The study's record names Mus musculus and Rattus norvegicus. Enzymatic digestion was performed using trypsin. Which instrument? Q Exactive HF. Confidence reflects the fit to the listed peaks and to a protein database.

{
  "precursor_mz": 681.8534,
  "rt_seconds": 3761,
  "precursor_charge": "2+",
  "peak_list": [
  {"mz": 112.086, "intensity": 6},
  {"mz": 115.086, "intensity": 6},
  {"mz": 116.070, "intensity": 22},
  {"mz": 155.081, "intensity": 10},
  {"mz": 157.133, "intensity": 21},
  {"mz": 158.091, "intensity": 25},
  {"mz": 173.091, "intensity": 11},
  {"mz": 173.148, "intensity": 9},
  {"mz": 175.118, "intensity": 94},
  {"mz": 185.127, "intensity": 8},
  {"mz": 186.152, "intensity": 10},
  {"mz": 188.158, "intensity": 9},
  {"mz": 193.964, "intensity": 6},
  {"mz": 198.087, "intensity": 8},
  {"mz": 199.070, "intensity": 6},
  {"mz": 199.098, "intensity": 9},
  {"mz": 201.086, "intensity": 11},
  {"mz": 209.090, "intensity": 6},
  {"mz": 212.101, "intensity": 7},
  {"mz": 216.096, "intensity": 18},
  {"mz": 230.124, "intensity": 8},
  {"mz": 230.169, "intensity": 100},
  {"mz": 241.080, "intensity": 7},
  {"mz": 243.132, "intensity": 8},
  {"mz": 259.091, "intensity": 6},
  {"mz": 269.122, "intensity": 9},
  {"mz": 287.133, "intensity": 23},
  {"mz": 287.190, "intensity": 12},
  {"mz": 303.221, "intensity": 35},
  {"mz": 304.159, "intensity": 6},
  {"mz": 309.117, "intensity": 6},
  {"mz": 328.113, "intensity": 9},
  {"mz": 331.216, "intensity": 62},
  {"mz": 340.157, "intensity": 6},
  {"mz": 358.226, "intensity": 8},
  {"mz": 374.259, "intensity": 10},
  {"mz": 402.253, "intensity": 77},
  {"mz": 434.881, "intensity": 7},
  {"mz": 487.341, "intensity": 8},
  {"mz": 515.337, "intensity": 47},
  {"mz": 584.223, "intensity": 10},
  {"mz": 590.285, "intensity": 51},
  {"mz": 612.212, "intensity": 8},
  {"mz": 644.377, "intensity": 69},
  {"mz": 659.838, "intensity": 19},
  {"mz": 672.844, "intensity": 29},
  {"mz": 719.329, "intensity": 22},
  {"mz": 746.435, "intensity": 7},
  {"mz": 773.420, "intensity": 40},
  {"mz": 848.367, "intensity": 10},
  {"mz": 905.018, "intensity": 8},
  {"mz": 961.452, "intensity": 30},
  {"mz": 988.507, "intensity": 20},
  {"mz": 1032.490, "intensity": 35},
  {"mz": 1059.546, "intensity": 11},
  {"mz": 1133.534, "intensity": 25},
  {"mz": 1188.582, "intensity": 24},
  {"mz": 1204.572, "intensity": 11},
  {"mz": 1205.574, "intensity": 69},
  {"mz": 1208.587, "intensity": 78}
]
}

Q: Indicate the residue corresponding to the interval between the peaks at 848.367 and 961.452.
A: Observed difference: 113.085. Matching residue: leucine or isoleucine (L/I). Residue mass: 113.084.

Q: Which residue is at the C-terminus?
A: Arginine (R)

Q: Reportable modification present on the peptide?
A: Yes; a TMT 6/10/11-plex tag on the N-terminus.

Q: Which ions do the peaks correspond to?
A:
230.17,whole tag
175.12,y1
402.25,b2
644.38,b4
331.22,b1
590.29,y5
515.34,b3
773.42,b5
303.22,a1
1032.49,y9
961.45,y8
672.84,parent-H2O 2+
158.09,y1-NH3
1188.58,b9
287.13,y2-NH3
719.33,y6
157.13,int AI-CO
988.51,b7
216.10,int SQ
201.09,int AE
1059.55,b8
173.09,int AE-CO
374.26,a2
848.37,y7
198.09,int SQ-H2O
243.13,int IE
487.34,a3
185.13,int AI
241.08,int EE-H2O
112.09,imm(R-NH3)
304.16,y2
259.09,int EE

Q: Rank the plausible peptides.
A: [TMT6plex]-TAIEESQAER
Confidence in the match: firm

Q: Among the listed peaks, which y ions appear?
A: y1, y2, y5, y6, y7, y8 and y9.

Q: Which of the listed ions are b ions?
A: b1, b2, b3, b4, b5, b7, b8 and b9.

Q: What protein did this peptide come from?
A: Prolyl 3-hydroxylase 1 (P3h1, Q3V1T4, Mus musculus), residues 573 to 582; the same sequence is also encoded elsewhere (other genes: 1).

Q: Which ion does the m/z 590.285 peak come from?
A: At m/z 590.285: y5, corresponding to the last 5 residues (SQAER), charge 1+.